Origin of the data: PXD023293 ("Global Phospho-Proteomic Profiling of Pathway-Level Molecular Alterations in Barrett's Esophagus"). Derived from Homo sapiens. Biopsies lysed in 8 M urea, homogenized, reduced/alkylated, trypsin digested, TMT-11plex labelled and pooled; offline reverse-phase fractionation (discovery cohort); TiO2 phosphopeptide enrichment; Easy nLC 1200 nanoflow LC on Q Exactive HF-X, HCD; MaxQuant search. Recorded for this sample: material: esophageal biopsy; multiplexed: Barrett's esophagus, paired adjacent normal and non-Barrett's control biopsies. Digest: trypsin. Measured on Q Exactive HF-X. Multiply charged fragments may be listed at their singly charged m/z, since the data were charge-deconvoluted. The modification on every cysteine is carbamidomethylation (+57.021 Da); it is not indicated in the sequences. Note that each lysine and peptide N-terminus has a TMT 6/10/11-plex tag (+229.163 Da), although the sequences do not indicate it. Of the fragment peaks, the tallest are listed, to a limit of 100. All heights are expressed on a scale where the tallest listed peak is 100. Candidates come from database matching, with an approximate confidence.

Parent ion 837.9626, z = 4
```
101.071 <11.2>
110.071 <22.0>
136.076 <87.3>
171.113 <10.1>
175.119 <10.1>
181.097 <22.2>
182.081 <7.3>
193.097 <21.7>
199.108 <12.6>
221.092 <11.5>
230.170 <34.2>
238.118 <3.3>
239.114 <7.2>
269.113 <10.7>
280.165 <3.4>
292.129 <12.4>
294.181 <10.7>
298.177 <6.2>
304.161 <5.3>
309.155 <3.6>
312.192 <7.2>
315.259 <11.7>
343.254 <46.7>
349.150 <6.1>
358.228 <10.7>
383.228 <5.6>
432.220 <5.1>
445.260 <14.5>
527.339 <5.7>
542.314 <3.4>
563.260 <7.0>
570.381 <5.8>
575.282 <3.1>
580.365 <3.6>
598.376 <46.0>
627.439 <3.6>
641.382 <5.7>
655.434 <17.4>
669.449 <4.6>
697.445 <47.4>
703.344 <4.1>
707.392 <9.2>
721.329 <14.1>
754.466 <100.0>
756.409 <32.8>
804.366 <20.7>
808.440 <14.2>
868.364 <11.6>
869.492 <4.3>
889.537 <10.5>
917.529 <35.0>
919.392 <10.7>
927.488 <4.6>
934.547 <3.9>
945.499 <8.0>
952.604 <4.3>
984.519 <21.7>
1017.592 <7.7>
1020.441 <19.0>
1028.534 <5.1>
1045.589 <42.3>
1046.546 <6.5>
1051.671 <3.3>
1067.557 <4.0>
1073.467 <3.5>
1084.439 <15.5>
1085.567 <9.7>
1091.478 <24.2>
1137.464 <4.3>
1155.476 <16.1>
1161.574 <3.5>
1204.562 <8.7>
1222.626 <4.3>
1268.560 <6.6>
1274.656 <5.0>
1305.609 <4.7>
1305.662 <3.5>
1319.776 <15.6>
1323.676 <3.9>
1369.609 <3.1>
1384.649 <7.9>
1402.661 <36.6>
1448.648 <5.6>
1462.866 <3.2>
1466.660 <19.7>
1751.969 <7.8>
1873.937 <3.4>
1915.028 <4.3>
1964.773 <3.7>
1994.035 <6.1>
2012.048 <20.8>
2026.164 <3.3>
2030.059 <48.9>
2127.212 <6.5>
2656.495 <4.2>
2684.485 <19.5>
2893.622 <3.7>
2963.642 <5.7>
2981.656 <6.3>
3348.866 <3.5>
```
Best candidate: QSPVDIDTHTAKYDPSLKPLSVSY (prob. 0.99)
Intensity explained: 36%; From protein: Carbonic anhydrase 2 (CA2, P00918)
Peaks accounted for:
| m/z | ion |
|---|---|
| 101.071 | imm Q |
| 110.071 | imm H |
| 136.076 | imm Y |
| 182.081 | y1 |
| 230.170 | cleaved tag |
| 269.113 | y2 |
| 280.165 | internal PSL-18 |
| 298.177 | internal PSL |
| 358.228 | b1 |
| 445.260 | b2 |
| 542.314 | b3 |
| 641.382 | b4 |
| 655.434 | internal PSLK |
| 707.392 | internal AKYD |
| 756.409 | b5 |
| 869.492 | b6 |
| 984.519 | b7 |
| 1067.557 | b8-18 |
| 1085.567 | b8 |
| 1222.626 | b9 |
| 1305.662 | b10-18 |
| 1319.776 | y10 |
| 1323.676 | b10 |
| 1751.969 | b12 |
| 1915.028 | b13 |
| 2012.048 | b14-18 |
| 2026.164 | y14 |
| 2030.059 | b14 |
| 2127.212 | y15 |
| 2656.495 | a18 |
| 2684.485 | b18 |
| 2963.642 | b21-18 |
| 2981.656 | b21 |